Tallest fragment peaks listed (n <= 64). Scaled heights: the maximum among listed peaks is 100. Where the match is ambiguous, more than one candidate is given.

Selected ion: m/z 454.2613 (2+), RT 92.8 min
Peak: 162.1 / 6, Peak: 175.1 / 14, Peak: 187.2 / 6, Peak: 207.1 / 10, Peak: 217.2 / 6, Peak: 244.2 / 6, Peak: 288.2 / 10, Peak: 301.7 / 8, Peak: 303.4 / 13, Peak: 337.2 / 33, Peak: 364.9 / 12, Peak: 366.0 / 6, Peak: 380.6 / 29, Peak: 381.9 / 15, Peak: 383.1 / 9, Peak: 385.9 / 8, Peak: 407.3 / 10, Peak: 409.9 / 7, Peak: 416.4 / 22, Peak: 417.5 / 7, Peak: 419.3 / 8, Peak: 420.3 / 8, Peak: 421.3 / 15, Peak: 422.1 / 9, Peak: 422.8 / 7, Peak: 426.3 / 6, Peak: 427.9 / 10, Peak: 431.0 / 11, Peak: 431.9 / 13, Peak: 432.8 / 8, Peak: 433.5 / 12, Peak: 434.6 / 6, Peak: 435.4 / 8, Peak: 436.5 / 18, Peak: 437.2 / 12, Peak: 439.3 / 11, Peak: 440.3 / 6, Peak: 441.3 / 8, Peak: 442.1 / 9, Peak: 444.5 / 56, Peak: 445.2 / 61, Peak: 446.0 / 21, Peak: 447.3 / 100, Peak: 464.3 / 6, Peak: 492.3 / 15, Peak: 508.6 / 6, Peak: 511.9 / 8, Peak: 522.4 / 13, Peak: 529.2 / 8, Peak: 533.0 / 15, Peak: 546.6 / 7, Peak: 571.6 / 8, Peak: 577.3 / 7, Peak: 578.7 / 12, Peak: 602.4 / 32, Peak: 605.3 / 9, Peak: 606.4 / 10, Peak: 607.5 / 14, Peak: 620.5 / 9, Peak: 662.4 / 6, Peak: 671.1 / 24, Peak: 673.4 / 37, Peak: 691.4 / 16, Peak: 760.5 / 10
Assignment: FSAWIKR - confident
Precursor mass error: +0.5 ppm
Explained intensity: 32%
Backbone bonds with an ion: 6 of 6
Protein's organism: Pisum sativum
Peaks accounted for:
y1	175.1
a2	207.1
b2-H2O	217.2
b3-H2O	288.2
y4^2	301.7
y2	303.4
y5^2	337.2
y3	416.4
y3+i	417.5
precursor-H2O^2	445.2
a4	464.3
b4	492.3
y4	602.4
b5	605.3
y5	673.4
y6	760.5

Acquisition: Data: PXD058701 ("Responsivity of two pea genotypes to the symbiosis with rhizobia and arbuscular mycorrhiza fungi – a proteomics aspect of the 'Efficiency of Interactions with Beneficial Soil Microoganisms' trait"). In terms of species, the sample is from Lathyrus oleraceus. Sample details: strain: k-8274 (cv. Vendevil, highly responsive); material: root; treatment: Rhizobium leguminosarum bv. viciae RCAM 1026 + arbuscular mycorrhizal fungi; time: 4 weeks growth; medium: non-sterile soil. The peptides result from digestion with trypsin. The peptide ions were fragmented by CID; the mass spectrometer was LTQ Orbitrap. Fragment masses are of low resolution, good to about 0.5 m/z.